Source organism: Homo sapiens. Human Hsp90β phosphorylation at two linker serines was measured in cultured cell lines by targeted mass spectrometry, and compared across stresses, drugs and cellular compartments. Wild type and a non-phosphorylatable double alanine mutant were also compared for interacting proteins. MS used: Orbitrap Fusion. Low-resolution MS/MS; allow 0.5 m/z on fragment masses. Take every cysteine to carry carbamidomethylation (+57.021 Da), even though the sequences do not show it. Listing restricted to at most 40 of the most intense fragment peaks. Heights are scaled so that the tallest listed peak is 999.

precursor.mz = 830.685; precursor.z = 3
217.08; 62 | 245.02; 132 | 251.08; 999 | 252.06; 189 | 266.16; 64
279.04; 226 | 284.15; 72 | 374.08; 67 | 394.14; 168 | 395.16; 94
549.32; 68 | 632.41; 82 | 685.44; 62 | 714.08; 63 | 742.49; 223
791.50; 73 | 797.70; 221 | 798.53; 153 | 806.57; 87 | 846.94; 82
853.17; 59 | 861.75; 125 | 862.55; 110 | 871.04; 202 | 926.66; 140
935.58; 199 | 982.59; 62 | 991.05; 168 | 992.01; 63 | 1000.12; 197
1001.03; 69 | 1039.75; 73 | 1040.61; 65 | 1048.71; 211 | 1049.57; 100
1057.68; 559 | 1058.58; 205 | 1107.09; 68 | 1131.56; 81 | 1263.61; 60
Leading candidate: DYDEEEQGYDS[Phospho]EK[Label:13C(6)15N(2)]EK[Label:13C(6)15N(2)]K[Label:13C(6)15N(2)]EEK[Label:13C(6)15N(2)]
Confidence: almost certain, 99%
PTMs: phosphorylation on S11, a heavy SILAC label on K13, a heavy SILAC label on K15, a heavy SILAC label on K16 and a heavy SILAC label on K19
Molecular formula: C75[13C]24H149N16[15N]8O47P
Calculated monoisotopic mass: 2489.0313 Da
Share of listed intensity explained: 57%
Cleavages seen: 6 of 18
Precursor neutral mass: 2489.033 Da
Assignments: 251.08 = a2; 1057.68 = y17-H3PO4++; 279.04 = b2; 742.49 = y12-H3PO4++; 871.04 = y14-H3PO4++; 935.58 = y15-H3PO4++; 1000.12 = y16-H3PO4++; 394.14 = b3; 806.57 = y13-H3PO4++; 632.41 = y10-H3PO4++; 791.50 = y12++; 284.15 = y2; 549.32 = y4; 266.16 = y2-H2O; 714.08 = y11-H3PO4++; 685.44 = y5; 1263.61 = y10-H3PO4